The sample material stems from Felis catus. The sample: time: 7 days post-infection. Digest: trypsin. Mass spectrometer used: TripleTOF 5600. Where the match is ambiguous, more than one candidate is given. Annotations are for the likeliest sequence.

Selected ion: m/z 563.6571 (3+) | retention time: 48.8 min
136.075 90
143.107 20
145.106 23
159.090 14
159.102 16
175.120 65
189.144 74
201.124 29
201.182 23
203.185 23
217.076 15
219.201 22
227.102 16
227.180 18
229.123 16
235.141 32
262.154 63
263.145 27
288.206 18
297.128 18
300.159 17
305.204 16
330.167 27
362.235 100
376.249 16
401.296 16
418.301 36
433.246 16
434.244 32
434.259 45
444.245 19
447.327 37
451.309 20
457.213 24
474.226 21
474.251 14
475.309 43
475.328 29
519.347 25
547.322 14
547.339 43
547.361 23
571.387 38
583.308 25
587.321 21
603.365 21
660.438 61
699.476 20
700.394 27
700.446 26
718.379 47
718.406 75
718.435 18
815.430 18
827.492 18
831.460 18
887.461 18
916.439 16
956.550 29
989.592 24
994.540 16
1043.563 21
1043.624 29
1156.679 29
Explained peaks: y1 175.120, y2 262.154, y4 474.226, y5 587.321, y6 700.394, y7 815.430, b1 434.259, b2 547.339, b3 660.438, b6 989.592, y4-NH3 457.213, a2 519.347, internal ITD 330.167
Rank 1: (itraq8)-ELLITDLLPDSR, probability 99%
Modified residues: an iTRAQ 8-plex tag on the N-terminus; Error: -10.0 ppm; Matched intensity: 25%; Bonds covered: 9 of 11; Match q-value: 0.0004; Observed mass: 1687.949 Da; Residues whose order the peaks leave open: I4-T5, P9-D10